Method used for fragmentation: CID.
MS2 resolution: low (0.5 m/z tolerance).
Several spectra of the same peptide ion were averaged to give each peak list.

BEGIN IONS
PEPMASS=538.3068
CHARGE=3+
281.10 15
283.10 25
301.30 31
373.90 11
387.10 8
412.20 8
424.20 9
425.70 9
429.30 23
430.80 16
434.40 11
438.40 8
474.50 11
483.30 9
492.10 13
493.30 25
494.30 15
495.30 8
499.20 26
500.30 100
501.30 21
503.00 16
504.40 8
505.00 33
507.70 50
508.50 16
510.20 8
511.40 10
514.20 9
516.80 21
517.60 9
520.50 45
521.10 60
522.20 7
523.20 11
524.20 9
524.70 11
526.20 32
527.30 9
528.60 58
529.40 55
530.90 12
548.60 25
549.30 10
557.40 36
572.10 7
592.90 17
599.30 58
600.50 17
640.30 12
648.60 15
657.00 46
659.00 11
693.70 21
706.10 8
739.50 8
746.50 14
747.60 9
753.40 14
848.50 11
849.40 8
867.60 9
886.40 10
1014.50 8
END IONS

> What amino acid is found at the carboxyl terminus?
K, that is, lysine.

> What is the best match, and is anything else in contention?
- KPVLSDINFVAQPGK [0.99]

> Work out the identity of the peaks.
301.30 → y3
373.90 → y7^2
412.20 → y4-17
429.30 → y4
430.80 → y8^2
434.40 → b8^2
438.40 → b4
483.30 → y5-17
500.30 → y5
501.30 → y5 13C
507.70 → b9^2
557.40 → b10^2
592.90 → b11^2
599.30 → y6
640.30 → b6
657.00 → b12^2
746.50 → y7
747.60 → y7 13C
753.40 → b7
867.60 → b8
1014.50 → b9

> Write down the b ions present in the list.
b4, b6, b7, b8, b9, b10, b11 and b12.

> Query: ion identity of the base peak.
m/z 500.30 is identified as y5, representing the last 5 residues (AQPGK), charge 1+.

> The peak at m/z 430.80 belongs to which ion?
The identity of the m/z 430.80 peak is y8^2: the last 8 residues (NFVAQPGK), charge 2+.

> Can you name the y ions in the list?
y3, y4, y5, y6, y7 and y8.